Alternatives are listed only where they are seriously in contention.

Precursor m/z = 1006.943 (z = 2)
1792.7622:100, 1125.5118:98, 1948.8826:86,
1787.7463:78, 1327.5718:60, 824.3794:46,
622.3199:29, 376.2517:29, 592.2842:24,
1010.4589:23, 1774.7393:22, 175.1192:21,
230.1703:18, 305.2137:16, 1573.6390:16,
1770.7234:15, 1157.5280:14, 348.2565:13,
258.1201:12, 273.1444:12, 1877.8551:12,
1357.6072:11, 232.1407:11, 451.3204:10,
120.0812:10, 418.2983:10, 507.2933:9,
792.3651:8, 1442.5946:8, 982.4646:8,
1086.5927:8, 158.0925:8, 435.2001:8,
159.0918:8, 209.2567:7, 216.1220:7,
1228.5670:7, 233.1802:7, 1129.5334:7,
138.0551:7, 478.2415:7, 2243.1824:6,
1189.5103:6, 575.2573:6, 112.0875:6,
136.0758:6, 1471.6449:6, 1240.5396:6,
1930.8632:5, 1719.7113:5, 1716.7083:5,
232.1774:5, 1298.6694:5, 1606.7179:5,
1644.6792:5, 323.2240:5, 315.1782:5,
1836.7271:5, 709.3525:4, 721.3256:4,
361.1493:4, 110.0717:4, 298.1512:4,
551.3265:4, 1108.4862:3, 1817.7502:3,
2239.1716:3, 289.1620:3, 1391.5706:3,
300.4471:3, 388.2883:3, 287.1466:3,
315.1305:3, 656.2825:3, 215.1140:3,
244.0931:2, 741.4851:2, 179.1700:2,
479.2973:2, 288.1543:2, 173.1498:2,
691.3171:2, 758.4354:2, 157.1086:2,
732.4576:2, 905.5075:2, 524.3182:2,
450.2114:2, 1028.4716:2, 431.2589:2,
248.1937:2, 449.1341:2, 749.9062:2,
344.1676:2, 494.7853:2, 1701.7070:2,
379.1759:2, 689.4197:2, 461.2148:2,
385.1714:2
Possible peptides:
* [+304.2071]-AMDSDWFAENYM[+15.9949]GR: very strong, 99%
Matched intensity: 50% | Cleavages seen: 13 of 13 | Order taken from the database: none
Peak identities: 175.1192 y1 | 232.1407 y2 | 379.1759 y3 | 656.2825 y5 | 1189.5103 y9 | 1391.5706 y11 | 376.2517 b1 | 507.2933 b2 | 622.3199 b3 | 709.3525 b4 | 824.3794 b5 | 1010.4589 b6 | 1157.5280 b7 | 1228.5670 b8 | 1357.6072 b9 | 1471.6449 b10 | 157.1086 y1-H2O | 158.0925 y1-NH3 | 215.1140 y2-NH3 | 315.1782 y3-CH4SO | 478.2415 y4-CH4SO | 592.2842 y5-CH4SO | 721.3256 y6-CH4SO | 792.3651 y7-CH4SO | 1125.5118 y9-CH4SO | 1240.5396 y10-CH4SO | 1327.5718 y11-CH4SO | 1442.5946 y12-CH4SO | 1573.6390 y13-CH4SO | 348.2565 a1 | 479.2973 a2 | 982.4646 a6 | 1129.5334 a7 | 315.1305 internal AEN | 449.1341 internal MDSD | 112.0875 immonium R-NH3 | 120.0812 immonium F | 136.0758 immonium Y | 159.0918 immonium W | 305.2137 whole tag

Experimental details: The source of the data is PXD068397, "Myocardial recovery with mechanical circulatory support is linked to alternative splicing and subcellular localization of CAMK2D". Organism of origin: Homo sapiens. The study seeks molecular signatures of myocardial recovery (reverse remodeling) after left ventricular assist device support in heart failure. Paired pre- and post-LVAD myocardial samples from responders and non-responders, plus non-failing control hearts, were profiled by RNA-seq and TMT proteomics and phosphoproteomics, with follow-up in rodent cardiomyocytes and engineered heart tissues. Cleaved with trypsin. The spectra were recorded on Q Exactive HF-X. Peaks come from MaxQuant's processed lists, in which most multiply charged fragments are given as 1+.